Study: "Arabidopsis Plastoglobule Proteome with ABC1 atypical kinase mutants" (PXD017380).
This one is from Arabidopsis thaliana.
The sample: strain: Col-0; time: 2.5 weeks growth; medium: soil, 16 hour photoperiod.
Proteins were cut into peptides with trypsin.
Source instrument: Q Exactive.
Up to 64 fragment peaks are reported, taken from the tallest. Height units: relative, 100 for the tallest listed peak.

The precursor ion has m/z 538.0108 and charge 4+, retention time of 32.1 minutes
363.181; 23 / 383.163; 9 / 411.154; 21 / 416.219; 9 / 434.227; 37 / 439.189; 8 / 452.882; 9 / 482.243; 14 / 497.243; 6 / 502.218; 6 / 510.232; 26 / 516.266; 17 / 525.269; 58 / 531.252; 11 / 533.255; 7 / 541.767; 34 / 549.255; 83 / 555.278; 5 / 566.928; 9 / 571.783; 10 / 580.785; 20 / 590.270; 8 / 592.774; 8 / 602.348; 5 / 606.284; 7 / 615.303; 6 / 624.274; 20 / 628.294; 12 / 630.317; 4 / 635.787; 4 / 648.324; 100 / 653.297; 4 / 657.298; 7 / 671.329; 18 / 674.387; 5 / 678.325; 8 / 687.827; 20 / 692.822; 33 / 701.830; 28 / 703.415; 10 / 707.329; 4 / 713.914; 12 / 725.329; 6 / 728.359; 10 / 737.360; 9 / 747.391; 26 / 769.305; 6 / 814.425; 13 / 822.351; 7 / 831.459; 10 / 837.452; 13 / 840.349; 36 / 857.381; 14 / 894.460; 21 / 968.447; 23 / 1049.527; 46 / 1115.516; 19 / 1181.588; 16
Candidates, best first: {"ASDHVNTDKPW[Trp->Kynurenin]FVVDATDK": 0.90}
Error: +0.8 ppm
Backbone bonds with an ion: 11 of 18
From protein: Large ribosomal subunit protein uL13c (RPL13, Q9SYL9)
Location: 95-113
Species: Arabidopsis thaliana
Observed mass: 2148.014 Da
Residues whose order the peaks leave open: A1-V5, A16-K19
Fragment annotation: 416.219 y_4-H2O | 434.227 y_4 | 510.232 b_5 | 533.255 b_10++ | 549.255 y_5 | 624.274 b_6 | 628.294 b_11++ | 630.317 y_6-H2O | 648.324 y_6 | 692.822 b_12-H2O++ | 701.830 b_12++ | 725.329 b_7 | 747.391 y_7 | 822.351 b_8-H2O | 840.349 b_8 | 894.460 y_8 | 968.447 b_9 | 1181.588 y_10